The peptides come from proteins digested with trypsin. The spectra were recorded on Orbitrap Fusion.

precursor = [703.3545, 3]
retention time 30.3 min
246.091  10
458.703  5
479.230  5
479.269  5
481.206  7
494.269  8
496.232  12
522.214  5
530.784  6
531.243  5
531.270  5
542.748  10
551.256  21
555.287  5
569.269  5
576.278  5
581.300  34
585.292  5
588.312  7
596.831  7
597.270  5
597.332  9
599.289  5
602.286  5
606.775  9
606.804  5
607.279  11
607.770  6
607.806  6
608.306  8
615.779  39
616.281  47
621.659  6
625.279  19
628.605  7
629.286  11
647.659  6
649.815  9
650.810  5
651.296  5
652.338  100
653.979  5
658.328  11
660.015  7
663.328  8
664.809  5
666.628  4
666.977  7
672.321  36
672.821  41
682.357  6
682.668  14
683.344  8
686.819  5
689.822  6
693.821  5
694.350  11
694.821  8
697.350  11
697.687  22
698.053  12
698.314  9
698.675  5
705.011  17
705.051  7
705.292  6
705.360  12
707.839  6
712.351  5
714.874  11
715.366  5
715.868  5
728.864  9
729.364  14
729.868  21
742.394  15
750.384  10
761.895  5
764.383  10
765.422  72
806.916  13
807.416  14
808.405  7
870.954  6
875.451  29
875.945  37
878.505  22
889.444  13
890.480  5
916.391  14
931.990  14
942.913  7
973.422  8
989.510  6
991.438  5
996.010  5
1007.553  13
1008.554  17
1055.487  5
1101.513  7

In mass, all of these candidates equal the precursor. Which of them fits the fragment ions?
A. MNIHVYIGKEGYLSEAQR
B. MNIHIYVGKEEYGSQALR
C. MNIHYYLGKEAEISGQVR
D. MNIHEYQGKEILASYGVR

MNIHEYQGKEILASYGVR, labeled D. The counts of b and y ions that match are 5 for A, 6 for B, 5 for C and 24 for D.

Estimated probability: 99%
Matched peaks:
652.338,y6
765.422,y7
616.281,b10++ M+1
672.821,b11++ M+1
615.779,b10++
875.945,y15++ M+1
672.321,b11++
581.300,y5
875.451,y15++
878.505,y8
697.687,p-NH3+++
551.256,b9++
729.868,b12++ M+2
625.279,b5
742.394,y13++
916.391,b7
807.416,y14++ M+1
729.364,b12++ M+1
931.990,y16++
1007.553,y9
806.916,y14++
889.444,b15++
496.232,b4
607.279,b10-H2O++ M+1
697.350,p-H2O+++
246.091,b2
542.748,b9-NH3++
764.383,b13++
606.775,b10-H2O++
728.864,b12++
597.332,y11++ M+1
663.328,b11-H2O++
494.269,y4
973.422,b8
596.831,y11++
1101.513,b9
621.659,y16+++
458.703,b7++